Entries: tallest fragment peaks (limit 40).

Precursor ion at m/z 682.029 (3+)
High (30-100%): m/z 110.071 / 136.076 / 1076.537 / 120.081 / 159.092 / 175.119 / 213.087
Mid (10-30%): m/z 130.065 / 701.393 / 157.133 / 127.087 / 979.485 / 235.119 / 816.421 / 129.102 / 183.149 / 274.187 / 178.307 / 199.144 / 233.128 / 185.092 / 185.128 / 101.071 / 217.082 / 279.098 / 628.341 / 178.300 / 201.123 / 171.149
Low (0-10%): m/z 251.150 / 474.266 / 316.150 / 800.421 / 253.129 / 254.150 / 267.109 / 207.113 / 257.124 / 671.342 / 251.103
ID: ALSEVVGAQLPYDNLAEVR
Est. probability: 0.90
Chemical formula: C90H146N24O30 | Monoisotopic mass: 2043.0637 Da | Matched intensity: 40% | Bond coverage: 8 of 18 | Precursor neutral mass: 2043.065 Da
Ions assigned: imm(Q) = 101.071; imm(Y) = 136.076; a2 = 157.133; y1 = 175.119; b2 = 185.128; b3-H2O = 254.150; internal GAQ = 257.124; y2 = 274.187; internal SEV = 316.150; y4 = 474.266; y6 = 701.393; y7 = 816.421; y8 = 979.485; y9 = 1076.537

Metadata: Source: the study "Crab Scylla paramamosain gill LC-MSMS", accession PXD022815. Taxon: Scylla paramamosain. Digest: trypsin. Peptides were fragmented with HCD and the spectra were recorded on Orbitrap Fusion Lumos.